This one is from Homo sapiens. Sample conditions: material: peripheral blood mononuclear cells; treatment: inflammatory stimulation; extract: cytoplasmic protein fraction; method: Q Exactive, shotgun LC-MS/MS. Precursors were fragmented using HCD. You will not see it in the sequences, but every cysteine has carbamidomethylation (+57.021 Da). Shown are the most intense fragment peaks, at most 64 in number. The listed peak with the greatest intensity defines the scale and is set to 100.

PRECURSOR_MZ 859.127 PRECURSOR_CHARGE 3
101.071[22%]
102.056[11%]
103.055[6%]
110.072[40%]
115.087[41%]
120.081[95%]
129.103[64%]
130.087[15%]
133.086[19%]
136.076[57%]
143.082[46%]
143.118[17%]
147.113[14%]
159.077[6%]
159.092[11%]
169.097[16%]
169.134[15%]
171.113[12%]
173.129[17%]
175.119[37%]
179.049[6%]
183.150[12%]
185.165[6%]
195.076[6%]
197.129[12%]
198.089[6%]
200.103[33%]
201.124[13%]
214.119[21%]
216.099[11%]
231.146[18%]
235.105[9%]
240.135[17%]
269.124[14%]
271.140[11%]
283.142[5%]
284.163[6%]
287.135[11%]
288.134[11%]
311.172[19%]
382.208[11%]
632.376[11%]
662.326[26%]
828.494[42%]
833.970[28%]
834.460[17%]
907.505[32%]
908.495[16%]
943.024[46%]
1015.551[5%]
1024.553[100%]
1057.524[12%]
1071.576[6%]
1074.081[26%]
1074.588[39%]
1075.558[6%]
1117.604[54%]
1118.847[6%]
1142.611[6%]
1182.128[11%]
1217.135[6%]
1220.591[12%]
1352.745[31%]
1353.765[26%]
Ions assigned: y1 +R = 175.119 | y6 = 632.376 | y8 +PV = 828.494 | y11 +GGE = 1071.576 | y12 +A = 1142.611 | y14 +PL = 1352.745 | y17(2+) +SAR = 833.970 | y18(2+) +F = 907.505 | y19(2+) +A = 943.024 | y20(2+) +Y = 1024.553 | y21(2+) +V = 1074.081 | y22(2+) +S = 1117.604 | y24(2+) +AQ = 1217.135 | b2 +AA = 143.082 | b3 +A = 214.119 | y20-18(2+) = 1015.551 | a2 = 115.087 | internal LG-28 = 143.118 | internal SA = 159.077 | internal PV-28 = 169.134 | internal LG = 171.113 | internal SL-28 = 173.129 | internal PV = 197.129 | internal QS-18 = 198.089 | internal AQ = 200.103 | internal SL = 201.124 | internal QS = 216.099 | internal AQS-18 = 269.124 | internal AAQ = 271.140 | internal PVS = 284.163 | internal AQS = 287.135 | Q immonium = 101.071 | E immonium = 102.056 | F immonium = 120.081 | Y immonium = 136.076 | y21(2+) iso1 = 1074.588
Best match: AAAQSVYAFSARPLAGGEPVSLGSLR, probability 0.99
PTMs: none
Cleavages seen: 14 of 25
Protein match: Glutathione peroxidase 1 (GPX1, P07203)
Protein's organism: Homo sapiens
Observed mass: 2574.359 Da
Residues the ladder does not order: S10-R12, P13-L14, G16-E18, P19-V20, S21-L25